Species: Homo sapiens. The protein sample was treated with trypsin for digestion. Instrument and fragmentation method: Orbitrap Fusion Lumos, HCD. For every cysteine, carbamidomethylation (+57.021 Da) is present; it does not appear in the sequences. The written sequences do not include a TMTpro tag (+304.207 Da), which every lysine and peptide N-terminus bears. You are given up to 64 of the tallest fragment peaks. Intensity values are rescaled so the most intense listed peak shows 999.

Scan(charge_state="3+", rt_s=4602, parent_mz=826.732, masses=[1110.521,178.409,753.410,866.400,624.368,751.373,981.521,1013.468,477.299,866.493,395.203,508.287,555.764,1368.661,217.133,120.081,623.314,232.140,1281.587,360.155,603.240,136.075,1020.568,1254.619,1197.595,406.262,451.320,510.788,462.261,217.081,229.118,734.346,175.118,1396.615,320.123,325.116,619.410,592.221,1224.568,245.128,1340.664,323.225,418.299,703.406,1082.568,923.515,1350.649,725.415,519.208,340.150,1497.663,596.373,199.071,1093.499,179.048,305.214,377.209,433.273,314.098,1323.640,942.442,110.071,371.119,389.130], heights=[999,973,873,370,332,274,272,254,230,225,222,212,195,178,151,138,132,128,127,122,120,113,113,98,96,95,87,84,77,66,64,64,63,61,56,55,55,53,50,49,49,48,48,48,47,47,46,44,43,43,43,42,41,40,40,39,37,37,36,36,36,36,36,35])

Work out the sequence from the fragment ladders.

The precursor appears at m/z 826.732 with charge 3+; its neutral mass is 2477.174 Da.

From the C-terminus, the y series, with water plus one proton (19.018) as its origin:
y1 175.118: +156.100 = R
y2 232.140: +57.022 = G
y3 395.203: +163.063 = Y
y4 508.287: +113.084 = L/I
y5 623.314: +115.027 = D
y6 751.373: +128.059 = Q
y7 866.400: +115.027 = D
y8 1013.468: +147.068 = F
y9 1110.521: +97.053 = P
y10 1224.568: +114.047 = N
y11 1281.587: +57.019 = G
y12 1396.615: +115.028 = D
y13 1497.663: +101.048 = T
Remainder from the last y ion to MH+: 980.52 = an unread stretch

Reading from the N-terminal end, the b series starts at a proton (1.007):
b1 406.262: +405.255 = T with the terminal +304.21
b2 477.299: +71.037 = A
b3 624.368: +147.069 = F
b4 753.410: +129.042 = E
b5 866.493: +113.083 = L/I
b6 981.521: +115.028 = D
b7 1082.568: +101.047 = T
b8 1197.595: +115.027 = D
b9 1254.619: +57.024 = G
b10 1368.661: +114.042 = N

Matched peptide: TAFELDTDGNPFDQDIYGR. Calculated mass: 2477.167 Da. The mass differences alone cannot distinguish L from I.

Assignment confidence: 0.99
Marked peaks:
m/z 120.081: immonium F
m/z 136.075: immonium Y
m/z 175.118: y1
m/z 199.071: internal DT-H2O
m/z 217.081: internal DT
m/z 217.133: internal PF-CO
m/z 229.118: internal LD
m/z 232.140: y2
m/z 245.128: internal PF
m/z 305.214: tag ion
m/z 360.155: internal PFD
m/z 389.130: internal DTDG
m/z 395.203: y3
m/z 406.262: b1
m/z 477.299: b2
m/z 508.287: y4
m/z 555.764: y9^2+
m/z 596.373: a3
m/z 603.240: internal PFDQD
m/z 623.314: y5
m/z 624.368: b3
m/z 725.415: a4
m/z 734.346: y6-NH3
m/z 751.373: y6
m/z 753.410: b4
m/z 866.400: y7
m/z 866.493: b5
m/z 981.521: b6
m/z 1013.468: y8
m/z 1082.568: b7
m/z 1093.499: y9-NH3
m/z 1110.521: y9
m/z 1197.595: b8
m/z 1224.568: y10
m/z 1254.619: b9
m/z 1281.587: y11
m/z 1340.664: a10
m/z 1350.649: b10-H2O
m/z 1368.661: b10
m/z 1396.615: y12
m/z 1497.663: y13